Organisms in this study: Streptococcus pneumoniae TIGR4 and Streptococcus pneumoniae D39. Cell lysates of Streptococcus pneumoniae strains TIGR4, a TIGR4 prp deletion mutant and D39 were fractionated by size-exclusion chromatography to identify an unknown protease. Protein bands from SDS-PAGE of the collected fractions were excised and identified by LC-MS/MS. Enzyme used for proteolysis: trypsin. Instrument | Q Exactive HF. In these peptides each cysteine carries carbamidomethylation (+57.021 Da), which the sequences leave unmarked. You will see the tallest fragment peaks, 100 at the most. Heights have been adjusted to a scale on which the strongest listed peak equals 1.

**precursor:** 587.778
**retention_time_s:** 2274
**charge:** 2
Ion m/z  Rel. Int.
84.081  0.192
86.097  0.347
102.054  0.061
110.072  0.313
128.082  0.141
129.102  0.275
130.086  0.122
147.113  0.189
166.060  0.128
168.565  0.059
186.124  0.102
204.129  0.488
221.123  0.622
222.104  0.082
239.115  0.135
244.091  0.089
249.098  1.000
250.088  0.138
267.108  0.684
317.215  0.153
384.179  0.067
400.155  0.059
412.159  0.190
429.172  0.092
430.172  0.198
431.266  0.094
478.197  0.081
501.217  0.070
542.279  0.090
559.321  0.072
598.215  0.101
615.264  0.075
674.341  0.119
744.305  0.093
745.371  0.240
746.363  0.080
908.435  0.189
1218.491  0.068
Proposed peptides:
1) EHYADQNIGK [0.99]
Formula: C50H75N15O18
Calculated monoisotopic mass: 1173.5415 Da
Explained intensity: 70%
Cleavages seen: 7 of 9
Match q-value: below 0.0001
Source protein: Arginine--tRNA ligase (argS, Q04I94)
Species: Streptococcus pneumoniae
Observed mass: 1173.541 Da
Order taken from the database: E1-H2, I8-G9
Fragment annotation:
* 249.098 = b2-18
* 267.108 = b2
* 86.097 = imm(L/I)
* 110.072 = imm(H)
* 129.102 = y1-18
* 745.371 = y7
* 430.172 = b3
* 84.081 = imm(K-17)
* 412.159 = b3-18
* 147.113 = y1
* 908.435 = y8
* 317.215 = y3
* 239.115 = a2
* 130.086 = y1-17
* 674.341 = y6
* 186.124 = y2-18
* 598.215 = b5-18
* 431.266 = y4
* 744.305 = b6
* 429.172 = int(ADQN)
* 244.091 = int(DQ)
* 559.321 = y5
* 501.217 = b4
* 102.054 = a1